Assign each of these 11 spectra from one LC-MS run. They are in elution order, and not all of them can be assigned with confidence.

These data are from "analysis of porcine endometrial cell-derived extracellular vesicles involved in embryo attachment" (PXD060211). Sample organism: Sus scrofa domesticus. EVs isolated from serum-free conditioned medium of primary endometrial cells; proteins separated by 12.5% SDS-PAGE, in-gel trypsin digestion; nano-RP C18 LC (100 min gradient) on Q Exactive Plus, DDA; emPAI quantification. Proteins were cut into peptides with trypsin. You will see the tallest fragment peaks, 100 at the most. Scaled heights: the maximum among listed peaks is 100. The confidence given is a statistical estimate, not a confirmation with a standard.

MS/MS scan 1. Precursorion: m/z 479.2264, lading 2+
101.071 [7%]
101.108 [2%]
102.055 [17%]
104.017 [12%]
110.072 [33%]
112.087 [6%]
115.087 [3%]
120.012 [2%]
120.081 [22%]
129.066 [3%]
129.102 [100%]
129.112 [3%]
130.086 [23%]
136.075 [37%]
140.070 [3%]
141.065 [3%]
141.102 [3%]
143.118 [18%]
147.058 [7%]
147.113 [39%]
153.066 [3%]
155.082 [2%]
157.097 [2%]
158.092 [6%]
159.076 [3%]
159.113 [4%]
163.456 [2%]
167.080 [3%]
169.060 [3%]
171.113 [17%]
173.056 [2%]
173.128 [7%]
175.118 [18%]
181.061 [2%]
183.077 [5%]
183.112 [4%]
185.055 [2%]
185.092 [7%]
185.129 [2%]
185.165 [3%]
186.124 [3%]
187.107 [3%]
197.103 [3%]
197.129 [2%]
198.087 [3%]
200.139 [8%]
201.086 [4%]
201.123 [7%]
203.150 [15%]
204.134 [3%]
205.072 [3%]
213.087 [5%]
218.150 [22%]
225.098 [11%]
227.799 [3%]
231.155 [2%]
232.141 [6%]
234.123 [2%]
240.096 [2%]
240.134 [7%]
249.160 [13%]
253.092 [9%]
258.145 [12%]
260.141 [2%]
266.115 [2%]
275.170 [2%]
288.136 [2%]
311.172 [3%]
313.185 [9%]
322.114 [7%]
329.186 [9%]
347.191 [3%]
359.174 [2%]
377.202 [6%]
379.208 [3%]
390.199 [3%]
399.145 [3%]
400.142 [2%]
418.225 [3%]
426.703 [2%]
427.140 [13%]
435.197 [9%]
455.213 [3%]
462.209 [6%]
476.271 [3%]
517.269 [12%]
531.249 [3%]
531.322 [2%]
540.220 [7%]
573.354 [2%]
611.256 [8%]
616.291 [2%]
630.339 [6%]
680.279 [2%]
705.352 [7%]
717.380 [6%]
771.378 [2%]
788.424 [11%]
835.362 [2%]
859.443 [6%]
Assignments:
* 147.113 = y1+
* 218.150 = y2+
* 347.191 = y3+
* 418.225 = y4+
* 531.322 = y5+
* 705.352 = y6+
* 253.092 = b2+
* 427.140 = b3+
* 540.220 = b4+
* 611.256 = b5+
* 129.102 = y1-H2O+
* 130.086 = y1-NH3+
* 200.139 = y2-H2O+
* 201.123 = y2-NH3+
* 329.186 = y3-H2O+
* 225.098 = a2+
* 399.145 = a3+
* 359.174 = int. C[+71.0371]IA
* 101.108 = imm K
* 102.055 = imm E
* 110.072 = imm H
Candidates, best first: {"[+27.9949]-SHC[+71.0371]IAEAK": "40%"}

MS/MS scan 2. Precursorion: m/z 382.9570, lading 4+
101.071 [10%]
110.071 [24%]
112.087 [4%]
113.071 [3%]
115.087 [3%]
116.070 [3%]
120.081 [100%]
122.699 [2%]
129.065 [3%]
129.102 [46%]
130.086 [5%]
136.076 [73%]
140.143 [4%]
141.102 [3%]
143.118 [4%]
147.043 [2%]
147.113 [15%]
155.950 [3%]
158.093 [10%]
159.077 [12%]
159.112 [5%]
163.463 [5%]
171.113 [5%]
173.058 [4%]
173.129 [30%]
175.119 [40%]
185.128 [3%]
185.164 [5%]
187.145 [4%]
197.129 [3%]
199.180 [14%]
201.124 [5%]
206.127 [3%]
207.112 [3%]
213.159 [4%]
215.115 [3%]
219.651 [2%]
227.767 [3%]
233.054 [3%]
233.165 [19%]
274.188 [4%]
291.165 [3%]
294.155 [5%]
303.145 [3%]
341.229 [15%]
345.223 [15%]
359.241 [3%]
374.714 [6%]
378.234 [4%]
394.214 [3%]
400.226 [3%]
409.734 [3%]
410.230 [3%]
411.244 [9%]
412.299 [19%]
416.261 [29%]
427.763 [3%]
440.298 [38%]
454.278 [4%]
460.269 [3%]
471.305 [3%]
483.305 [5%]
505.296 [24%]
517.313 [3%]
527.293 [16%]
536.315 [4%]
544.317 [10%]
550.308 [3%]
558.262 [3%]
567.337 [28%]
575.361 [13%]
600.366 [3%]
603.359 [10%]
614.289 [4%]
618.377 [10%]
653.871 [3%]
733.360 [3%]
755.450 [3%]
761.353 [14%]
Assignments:
* 175.119 = y1+
* 274.188 = y2+
* 411.244 = y3+
* 206.127 = y3++
* 567.337 = y5+
* 159.077 = b2+
* 614.289 = b6+
* 158.093 = y1-NH3+
* 550.308 = y5-NH3+
* 294.155 = int. GVH
* 110.071 = imm H
* 112.087 = imm R-NH3
* 120.081 = imm F
Candidates, best first: {"TGDRPSTFVGVHVR at M+1": "80%"}

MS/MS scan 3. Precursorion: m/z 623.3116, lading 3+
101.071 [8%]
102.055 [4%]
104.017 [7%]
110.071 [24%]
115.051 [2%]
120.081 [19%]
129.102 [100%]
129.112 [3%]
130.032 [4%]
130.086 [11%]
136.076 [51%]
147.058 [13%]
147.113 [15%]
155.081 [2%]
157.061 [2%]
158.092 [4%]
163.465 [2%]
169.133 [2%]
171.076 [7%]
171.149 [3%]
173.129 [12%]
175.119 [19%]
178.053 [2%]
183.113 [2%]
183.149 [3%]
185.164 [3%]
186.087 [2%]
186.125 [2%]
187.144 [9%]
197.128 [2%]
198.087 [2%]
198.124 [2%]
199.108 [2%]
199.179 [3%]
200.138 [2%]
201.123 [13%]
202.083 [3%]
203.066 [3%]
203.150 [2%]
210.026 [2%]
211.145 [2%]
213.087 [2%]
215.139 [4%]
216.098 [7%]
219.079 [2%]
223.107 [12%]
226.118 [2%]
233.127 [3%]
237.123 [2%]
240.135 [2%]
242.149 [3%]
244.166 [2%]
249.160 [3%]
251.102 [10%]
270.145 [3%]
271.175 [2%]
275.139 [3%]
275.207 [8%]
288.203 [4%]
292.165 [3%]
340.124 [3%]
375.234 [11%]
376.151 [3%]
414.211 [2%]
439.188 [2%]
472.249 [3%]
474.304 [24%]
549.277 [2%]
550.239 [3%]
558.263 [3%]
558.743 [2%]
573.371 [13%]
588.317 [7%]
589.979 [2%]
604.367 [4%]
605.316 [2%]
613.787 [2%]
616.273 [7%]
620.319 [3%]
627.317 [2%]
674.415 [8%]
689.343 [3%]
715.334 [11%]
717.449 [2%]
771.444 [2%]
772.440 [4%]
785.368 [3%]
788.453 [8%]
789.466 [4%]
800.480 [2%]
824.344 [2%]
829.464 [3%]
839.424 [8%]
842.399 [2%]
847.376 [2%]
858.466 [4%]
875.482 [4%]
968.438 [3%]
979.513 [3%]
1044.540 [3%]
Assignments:
* 175.119 = y1+
* 288.203 = y2+
* 375.234 = y3+
* 474.304 = y4+
* 573.371 = y5+
* 674.415 = y6+
* 788.453 = y7+
* 875.482 = y8+
* 414.211 = b3+
* 616.273 = b5+
* 715.334 = b6+
* 158.092 = y1-NH3+
* 271.175 = y2-NH3+
* 771.444 = y7-NH3+
* 858.466 = y8-NH3+
* 249.160 = a2+
* 340.124 = int. HSD
* 110.071 = imm H
* 129.112 = imm R
* 136.076 = imm Y
Candidates, best first: {"LYHSDVC[+71.0371]TSNTVVSLR at M+3": "90%"}

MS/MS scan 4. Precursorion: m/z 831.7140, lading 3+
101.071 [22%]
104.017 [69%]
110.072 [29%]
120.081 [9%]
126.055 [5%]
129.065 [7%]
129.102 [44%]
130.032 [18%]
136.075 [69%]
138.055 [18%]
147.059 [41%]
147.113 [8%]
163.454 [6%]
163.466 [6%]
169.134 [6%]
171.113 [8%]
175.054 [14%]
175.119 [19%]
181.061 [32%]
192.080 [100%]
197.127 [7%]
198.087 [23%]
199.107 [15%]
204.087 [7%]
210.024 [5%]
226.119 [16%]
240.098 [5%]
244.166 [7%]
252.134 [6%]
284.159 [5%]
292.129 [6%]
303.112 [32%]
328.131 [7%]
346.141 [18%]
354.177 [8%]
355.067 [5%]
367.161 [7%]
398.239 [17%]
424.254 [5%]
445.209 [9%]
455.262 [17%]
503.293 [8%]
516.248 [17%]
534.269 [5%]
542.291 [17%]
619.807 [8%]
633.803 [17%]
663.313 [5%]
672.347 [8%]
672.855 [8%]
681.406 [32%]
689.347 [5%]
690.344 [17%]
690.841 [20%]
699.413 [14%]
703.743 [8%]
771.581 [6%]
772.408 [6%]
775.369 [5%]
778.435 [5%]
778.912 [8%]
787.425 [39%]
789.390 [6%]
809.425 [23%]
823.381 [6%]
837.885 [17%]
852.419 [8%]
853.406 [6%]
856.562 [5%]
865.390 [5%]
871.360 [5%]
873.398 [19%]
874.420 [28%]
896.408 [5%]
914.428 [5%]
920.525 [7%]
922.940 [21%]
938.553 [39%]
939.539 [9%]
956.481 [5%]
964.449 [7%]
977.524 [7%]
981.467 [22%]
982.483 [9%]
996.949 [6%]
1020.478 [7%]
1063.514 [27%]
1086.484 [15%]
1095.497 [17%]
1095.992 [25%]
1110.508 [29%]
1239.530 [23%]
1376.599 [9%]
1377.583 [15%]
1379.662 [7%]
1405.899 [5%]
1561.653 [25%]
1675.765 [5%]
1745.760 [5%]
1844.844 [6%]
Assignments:
* 147.113 = y1+
* 244.166 = y2+
* 398.239 = y4+
* 455.262 = y5+
* 542.291 = y6+
* 852.419 = y8+
* 981.467 = y9+
* 1110.508 = y10+
* 1239.530 = y11+
* 1376.599 = y12+
* 837.885 = y15++
* 873.398 = y16++
* 922.940 = y17++
* 1095.497 = y20++
* 303.112 = b2+
* 129.102 = y1-H2O+
* 284.159 = y3-NH3+
* 672.347 = y7-NH3+
* 964.449 = y9-NH3+
* 1063.514 = y20-CH4SO++
* 914.428 = b8-NH3+
* 147.059 = a1+
* 252.134 = int. PGP
* 292.129 = int. FSG
* 328.131 = int. PTM[+15.9949]-H2O
* 346.141 = int. PTM[+15.9949]
* 445.209 = int. PTM[+15.9949]V
* 516.248 = int. PTM[+15.9949]VA
* 101.071 = imm Q
* 110.072 = imm H
* 120.081 = imm F
* 136.075 = imm Y
* 1095.992 = y20++ M+1
Candidates, best first: {"C[+71.0371]QPTM[+15.9949]VALGQHEEEYFSGPGPK at M+1": "90%"}

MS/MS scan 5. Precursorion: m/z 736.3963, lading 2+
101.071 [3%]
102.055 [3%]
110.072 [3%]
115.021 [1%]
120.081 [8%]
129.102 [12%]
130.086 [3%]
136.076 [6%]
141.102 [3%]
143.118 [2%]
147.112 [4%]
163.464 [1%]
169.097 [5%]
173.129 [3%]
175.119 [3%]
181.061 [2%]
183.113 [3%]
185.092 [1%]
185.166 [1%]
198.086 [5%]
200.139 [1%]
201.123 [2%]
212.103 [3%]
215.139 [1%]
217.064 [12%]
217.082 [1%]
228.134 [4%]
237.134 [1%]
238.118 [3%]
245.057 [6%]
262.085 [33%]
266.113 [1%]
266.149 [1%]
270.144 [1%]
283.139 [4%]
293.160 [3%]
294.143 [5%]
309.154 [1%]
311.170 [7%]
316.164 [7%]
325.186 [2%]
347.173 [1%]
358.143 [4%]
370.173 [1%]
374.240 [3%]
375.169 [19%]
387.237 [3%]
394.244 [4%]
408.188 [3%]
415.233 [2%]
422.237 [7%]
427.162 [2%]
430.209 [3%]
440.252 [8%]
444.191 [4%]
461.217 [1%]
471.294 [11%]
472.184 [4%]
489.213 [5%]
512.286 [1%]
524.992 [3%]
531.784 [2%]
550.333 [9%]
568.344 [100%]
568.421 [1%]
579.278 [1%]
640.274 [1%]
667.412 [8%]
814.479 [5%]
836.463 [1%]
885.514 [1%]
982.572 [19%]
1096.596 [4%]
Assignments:
* 147.112 = y1+
* 374.240 = y4+
* 471.294 = y5+
* 568.344 = y6+
* 667.412 = y7+
* 814.479 = y8+
* 885.514 = y9+
* 982.572 = y10+
* 262.085 = b2+
* 375.169 = b3+
* 489.213 = b4+
* 129.102 = y1-H2O+
* 130.086 = y1-NH3+
* 198.086 = b2-CH4SO+
* 245.057 = b2-NH3+
* 311.170 = b3-CH4SO+
* 358.143 = b3-NH3+
* 472.184 = b4-NH3+
* 640.274 = b6-NH3+
* 347.173 = a3+
* 461.217 = a4+
* 141.102 = int. PA-CO
* 169.097 = int. PA
* 200.139 = int. NL-CO
* 212.103 = int. NP
* 228.134 = int. NL
* 283.139 = int. NPA
* 309.154 = int. PPGG
* 316.164 = int. PAF
* 325.186 = int. LNP
* 415.233 = int. PAFV
* 422.237 = int. PPGGI
* 430.209 = int. NPAF
* 512.286 = int. PAFVP
* 120.081 = imm F
Candidates, best first: {"M(ox)NLNPAFVPPGGIK at M+1": "99%"}
Modifications: oxidation on M1 | Share of listed intensity explained: 73% | Residues whose order the peaks leave open: M1-N2, G11-I13

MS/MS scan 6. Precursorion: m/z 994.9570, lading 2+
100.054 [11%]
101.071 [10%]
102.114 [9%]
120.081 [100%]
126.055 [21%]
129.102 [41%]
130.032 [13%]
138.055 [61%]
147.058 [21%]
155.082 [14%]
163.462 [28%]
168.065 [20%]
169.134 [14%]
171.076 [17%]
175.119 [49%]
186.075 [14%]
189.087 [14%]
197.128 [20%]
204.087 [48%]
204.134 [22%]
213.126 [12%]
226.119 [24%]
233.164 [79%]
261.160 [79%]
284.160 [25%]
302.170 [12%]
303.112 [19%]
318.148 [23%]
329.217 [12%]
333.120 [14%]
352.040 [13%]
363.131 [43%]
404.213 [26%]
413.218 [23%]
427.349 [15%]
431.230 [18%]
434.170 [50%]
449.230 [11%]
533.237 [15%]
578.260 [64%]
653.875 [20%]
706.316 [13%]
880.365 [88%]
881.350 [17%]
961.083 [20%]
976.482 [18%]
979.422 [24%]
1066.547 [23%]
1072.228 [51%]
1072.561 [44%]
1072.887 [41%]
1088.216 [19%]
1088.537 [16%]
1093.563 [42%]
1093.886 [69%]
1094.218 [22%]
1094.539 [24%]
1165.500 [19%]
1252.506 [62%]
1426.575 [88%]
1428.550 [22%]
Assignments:
* 204.134 = y2+
* 404.213 = y4+
* 578.260 = y5+
* 706.316 = y6+
* 880.365 = y7+
* 1165.500 = y10+
* 1426.575 = y12+
* 261.160 = b2+
* 129.102 = y1-H2O+
* 431.230 = b4-H2O+
* 233.164 = a2+
* 284.160 = int. LST-H2O
* 302.170 = int. LST
* 333.120 = int. C[+71.0371]SA
* 101.071 = imm Q
* 120.081 = imm F
Candidates, best first: {"FLSTLC[+71.0371]SADVC[+71.0371]QC[+71.0371]AEGK at M+1": "90%"}

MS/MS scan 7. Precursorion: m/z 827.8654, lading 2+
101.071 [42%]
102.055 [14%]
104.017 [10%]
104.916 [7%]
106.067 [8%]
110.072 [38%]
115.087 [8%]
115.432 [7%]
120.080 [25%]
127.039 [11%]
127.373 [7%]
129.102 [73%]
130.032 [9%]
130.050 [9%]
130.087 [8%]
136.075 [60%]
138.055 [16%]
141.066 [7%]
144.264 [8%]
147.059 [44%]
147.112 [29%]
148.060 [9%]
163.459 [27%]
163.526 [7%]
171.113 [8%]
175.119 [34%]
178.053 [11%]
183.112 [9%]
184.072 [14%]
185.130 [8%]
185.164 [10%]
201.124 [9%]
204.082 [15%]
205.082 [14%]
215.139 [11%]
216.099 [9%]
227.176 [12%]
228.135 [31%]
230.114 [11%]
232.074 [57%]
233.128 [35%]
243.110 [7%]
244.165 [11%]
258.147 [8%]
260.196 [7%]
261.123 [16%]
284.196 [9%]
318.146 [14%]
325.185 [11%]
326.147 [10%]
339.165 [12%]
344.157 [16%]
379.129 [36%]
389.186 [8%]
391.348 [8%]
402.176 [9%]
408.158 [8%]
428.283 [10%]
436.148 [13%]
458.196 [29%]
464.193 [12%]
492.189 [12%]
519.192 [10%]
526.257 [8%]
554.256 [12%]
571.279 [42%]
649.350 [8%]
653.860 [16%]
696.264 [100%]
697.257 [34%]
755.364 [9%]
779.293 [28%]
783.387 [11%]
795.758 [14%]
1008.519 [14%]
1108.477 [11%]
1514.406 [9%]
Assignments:
* 148.060 = y1+
* 205.082 = y2+
* 379.129 = y3+
* 436.148 = y4+
* 696.264 = y6+
* 216.099 = b2+
* 344.157 = b3+
* 458.196 = b4+
* 571.279 = b5+
* 130.050 = y1-H2O+
* 326.147 = b3-H2O+
* 554.256 = b5-NH3+
* 318.146 = int. PYG
* 389.186 = int. LQM[+15.9949]
* 408.158 = int. M[+15.9949]PY
* 492.189 = int. PYGC[+71.0371]
* 101.071 = imm Q
* 102.055 = imm E
* 136.075 = imm Y
Candidates, best first: {"NTQNLLQM[+15.9949]PYGC[+71.0371]GE": "90%"}

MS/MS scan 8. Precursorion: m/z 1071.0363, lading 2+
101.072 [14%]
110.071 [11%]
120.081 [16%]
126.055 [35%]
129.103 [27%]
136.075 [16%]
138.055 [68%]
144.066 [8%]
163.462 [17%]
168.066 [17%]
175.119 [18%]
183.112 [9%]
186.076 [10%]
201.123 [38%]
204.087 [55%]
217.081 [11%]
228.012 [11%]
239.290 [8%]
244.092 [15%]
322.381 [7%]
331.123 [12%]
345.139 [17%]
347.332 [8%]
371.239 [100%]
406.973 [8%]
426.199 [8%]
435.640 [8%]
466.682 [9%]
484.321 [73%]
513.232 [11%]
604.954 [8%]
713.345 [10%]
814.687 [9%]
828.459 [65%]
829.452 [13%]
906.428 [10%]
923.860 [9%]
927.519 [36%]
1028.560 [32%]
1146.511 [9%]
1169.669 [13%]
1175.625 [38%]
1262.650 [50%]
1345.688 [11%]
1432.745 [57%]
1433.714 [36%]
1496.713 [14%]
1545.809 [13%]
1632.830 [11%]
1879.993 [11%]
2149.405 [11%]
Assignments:
* 175.119 = y1+
* 371.239 = y3+
* 484.321 = y4+
* 828.459 = y7+
* 927.519 = y8+
* 1028.560 = y9+
* 1175.625 = y10+
* 1262.650 = y11+
* 1496.713 = y13+
* 201.123 = b2+
* 1545.809 = y14-CH4SO+
* 183.112 = b2-H2O+
* 426.199 = b4-H2O+
* 513.232 = b5-H2O+
* 713.345 = b7-H2O+
* 217.081 = int. TD
* 244.092 = int. DQ
* 331.123 = int. DQS
* 345.139 = int. TDQ
* 101.072 = imm Q
* 120.081 = imm F
Candidates, best first: {"VTDQSLSM(ox)SFTVTQDIPVR at M+1": "99%"}
Modifications: oxidation on M8 | Share of listed intensity explained: 53% | Residues whose order the peaks leave open: V1-T2, D3-L6, S7-M8, T13-D15, P17-V18

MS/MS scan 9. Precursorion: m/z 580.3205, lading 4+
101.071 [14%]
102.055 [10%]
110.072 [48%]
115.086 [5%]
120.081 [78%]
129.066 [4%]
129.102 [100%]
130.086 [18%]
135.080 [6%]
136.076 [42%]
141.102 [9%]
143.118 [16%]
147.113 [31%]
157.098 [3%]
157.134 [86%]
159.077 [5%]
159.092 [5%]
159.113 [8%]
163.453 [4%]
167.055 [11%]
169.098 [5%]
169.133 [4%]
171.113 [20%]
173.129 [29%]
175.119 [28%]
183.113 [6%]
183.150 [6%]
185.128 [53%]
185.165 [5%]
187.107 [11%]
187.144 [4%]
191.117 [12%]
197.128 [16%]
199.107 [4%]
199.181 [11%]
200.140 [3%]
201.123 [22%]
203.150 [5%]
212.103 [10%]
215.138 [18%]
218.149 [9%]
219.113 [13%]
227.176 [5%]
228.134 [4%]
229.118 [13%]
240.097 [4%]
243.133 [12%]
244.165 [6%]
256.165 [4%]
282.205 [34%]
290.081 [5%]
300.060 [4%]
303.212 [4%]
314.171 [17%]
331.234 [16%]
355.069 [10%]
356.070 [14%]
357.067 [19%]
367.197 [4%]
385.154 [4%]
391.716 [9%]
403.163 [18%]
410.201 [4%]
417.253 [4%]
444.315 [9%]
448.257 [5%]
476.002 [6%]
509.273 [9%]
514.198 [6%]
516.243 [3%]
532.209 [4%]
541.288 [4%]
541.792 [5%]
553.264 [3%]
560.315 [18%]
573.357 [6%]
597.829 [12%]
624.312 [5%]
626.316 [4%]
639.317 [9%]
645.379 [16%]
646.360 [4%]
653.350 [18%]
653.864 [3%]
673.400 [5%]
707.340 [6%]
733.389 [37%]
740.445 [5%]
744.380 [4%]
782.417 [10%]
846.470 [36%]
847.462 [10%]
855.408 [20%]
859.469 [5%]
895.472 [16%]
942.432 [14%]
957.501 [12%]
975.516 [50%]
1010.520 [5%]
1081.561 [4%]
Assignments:
* 175.119 = y1+
* 303.212 = y2+
* 417.253 = y3+
* 645.379 = y5+
* 782.417 = y6+
* 391.716 = y6++
* 448.257 = y7++
* 1010.520 = y8+
* 1081.561 = y9+
* 541.288 = y9++
* 597.829 = y10++
* 201.123 = b2+
* 553.264 = b6+
* 624.312 = b7+
* 895.472 = b10+
* 653.864 = b14++
* 653.350 = y11-NH3++
* 183.113 = b2-H2O+
* 707.340 = b8-H2O+
* 173.129 = a2+
* 101.071 = imm Q
* 110.072 = imm H
* 541.792 = y9++ M+1
Candidates, best first: {"SLGSHAATLGVQLADLHLDNKR at M+2": "90%", "SLGSHAATLGVQ(deam)LADLHLDNKR at M+1": "5%"}
Modifications: none | Share of listed intensity explained: 20% | Residues whose order the peaks leave open: S1-L2, G3-A6, T8-G10, V11-Q12, L18-D19

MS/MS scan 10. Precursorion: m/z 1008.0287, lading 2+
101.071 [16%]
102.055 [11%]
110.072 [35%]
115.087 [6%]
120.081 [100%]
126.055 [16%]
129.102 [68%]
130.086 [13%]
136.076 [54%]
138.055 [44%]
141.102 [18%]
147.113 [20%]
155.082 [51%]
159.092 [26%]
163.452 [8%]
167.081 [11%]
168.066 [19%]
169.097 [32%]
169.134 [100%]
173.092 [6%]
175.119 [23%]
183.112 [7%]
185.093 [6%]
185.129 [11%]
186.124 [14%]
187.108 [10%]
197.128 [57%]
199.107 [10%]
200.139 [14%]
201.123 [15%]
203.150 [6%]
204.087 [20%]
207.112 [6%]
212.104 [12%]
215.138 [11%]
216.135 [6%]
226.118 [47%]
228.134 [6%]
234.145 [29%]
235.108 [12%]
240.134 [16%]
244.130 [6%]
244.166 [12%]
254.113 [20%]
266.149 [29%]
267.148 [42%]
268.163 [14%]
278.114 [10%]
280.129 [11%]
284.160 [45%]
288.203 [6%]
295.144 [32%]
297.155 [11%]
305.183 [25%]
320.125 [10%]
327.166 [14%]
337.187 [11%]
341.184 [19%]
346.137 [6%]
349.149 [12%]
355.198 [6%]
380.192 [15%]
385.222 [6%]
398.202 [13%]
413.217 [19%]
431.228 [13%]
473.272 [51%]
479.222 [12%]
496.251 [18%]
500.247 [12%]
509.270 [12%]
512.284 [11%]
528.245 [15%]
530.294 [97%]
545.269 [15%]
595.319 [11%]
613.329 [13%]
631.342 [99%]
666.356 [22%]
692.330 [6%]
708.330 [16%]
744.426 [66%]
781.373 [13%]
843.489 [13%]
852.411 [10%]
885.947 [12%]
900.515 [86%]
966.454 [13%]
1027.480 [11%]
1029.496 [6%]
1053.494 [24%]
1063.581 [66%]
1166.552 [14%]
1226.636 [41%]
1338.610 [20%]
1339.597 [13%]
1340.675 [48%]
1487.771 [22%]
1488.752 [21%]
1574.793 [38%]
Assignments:
* 147.113 = y1+
* 234.145 = y2+
* 305.183 = y3+
* 473.272 = y5+
* 530.294 = y6+
* 631.342 = y7+
* 744.426 = y8+
* 843.489 = y9+
* 900.515 = y10+
* 1063.581 = y11+
* 1226.636 = y12+
* 1340.675 = y13+
* 1487.771 = y14+
* 1574.793 = y15+
* 885.947 = y17++
* 173.092 = b2+
* 244.130 = b3+
* 341.184 = b4+
* 129.102 = y1-H2O+
* 130.086 = y1-NH3+
* 512.284 = y6-H2O+
* 613.329 = y7-H2O+
* 155.082 = b2-H2O+
* 226.118 = b3-H2O+
* 509.270 = b6-H2O+
* 216.135 = a3+
* 141.102 = int. AP-CO
* 169.097 = int. AP
* 169.134 = int. PV-CO
* 187.108 = int. VS
* 197.128 = int. PV
* 207.112 = int. SF-CO
* 215.138 = int. IT
* 235.108 = int. SF
* 240.134 = int. PAA
* 266.149 = int. PVS-H2O
* 268.163 = int. APV
* 278.114 = int. NY
* 284.160 = int. PVS
* 297.155 = int. GPAA
* 327.166 = int. TGPA
* 349.149 = int. SFN
* 355.198 = int. APVS
* 431.228 = int. PVSF
* 545.269 = int. PVSFN
* 120.081 = imm F
* 136.076 = imm Y
Candidates, best first: {"ATAPVSFNYYGVITGPAASK at M+1": "99%"}
Modifications: none | Share of listed intensity explained: 66% | Residues whose order the peaks leave open: A1-T2, P16-A17

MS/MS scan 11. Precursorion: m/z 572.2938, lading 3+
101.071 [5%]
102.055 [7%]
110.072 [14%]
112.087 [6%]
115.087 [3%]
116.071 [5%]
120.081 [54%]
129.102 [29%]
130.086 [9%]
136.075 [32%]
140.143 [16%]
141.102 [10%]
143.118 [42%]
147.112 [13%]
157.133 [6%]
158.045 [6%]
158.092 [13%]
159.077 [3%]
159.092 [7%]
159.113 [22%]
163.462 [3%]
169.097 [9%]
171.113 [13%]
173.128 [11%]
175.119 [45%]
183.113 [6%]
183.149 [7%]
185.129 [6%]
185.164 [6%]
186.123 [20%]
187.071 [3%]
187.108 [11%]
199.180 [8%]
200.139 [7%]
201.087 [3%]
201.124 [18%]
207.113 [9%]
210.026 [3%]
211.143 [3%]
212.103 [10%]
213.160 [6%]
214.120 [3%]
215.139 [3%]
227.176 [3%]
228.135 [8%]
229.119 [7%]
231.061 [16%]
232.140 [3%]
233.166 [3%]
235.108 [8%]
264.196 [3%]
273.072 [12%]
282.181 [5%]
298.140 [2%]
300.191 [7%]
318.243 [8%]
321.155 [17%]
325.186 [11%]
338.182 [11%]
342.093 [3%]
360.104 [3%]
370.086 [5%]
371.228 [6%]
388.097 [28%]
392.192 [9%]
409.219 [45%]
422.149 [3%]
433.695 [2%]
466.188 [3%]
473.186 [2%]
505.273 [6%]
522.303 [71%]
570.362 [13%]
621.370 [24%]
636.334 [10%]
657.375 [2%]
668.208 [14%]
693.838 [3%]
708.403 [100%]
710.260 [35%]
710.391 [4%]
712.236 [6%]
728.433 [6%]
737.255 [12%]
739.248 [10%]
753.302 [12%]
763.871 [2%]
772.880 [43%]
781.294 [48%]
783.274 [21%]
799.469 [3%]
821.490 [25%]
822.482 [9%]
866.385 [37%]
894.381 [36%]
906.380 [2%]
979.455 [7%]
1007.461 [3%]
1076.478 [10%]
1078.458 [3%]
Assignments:
* 175.119 = y1+
* 338.182 = y2+
* 409.219 = y3+
* 522.303 = y4+
* 621.370 = y5+
* 708.403 = y6+
* 821.490 = y7+
* 636.334 = y11++
* 772.880 = y14++
* 171.113 = b2+
* 228.135 = b3+
* 710.260 = b7+
* 781.294 = b8+
* 894.381 = b9+
* 1007.461 = b10+
* 158.092 = y1-NH3+
* 321.155 = y2-NH3+
* 392.192 = y3-NH3+
* 505.273 = y4-NH3+
* 763.871 = y14-H2O++
* 1076.478 = b11-H2O+
* 143.118 = a2+
* 200.139 = a3+
* 753.302 = a8+
* 866.385 = a9+
* 157.133 = int. AI-CO
* 159.077 = int. GT
* 159.113 = int. SV-CO
* 169.097 = int. SV-H2O
* 173.128 = int. IS-CO
* 183.113 = int. IS-H2O
* 185.129 = int. AI
* 185.164 = int. VL-CO
* 187.071 = int. DA
* 187.108 = int. SV
* 199.180 = int. II-CO
* 201.124 = int. IS
* 207.113 = int. AY-CO
* 213.160 = int. VL
* 227.176 = int. II
* 235.108 = int. AY
* 282.181 = int. ISV-H2O
* 300.191 = int. ISV
* 371.228 = int. SVLA
* 112.087 = imm R-NH3
* 136.075 = imm Y
Candidates, best first: {"GLGTDEDAIISVLAYR plus a sodium ion in place of a proton (+21.982 Da), site not determined": "90%"}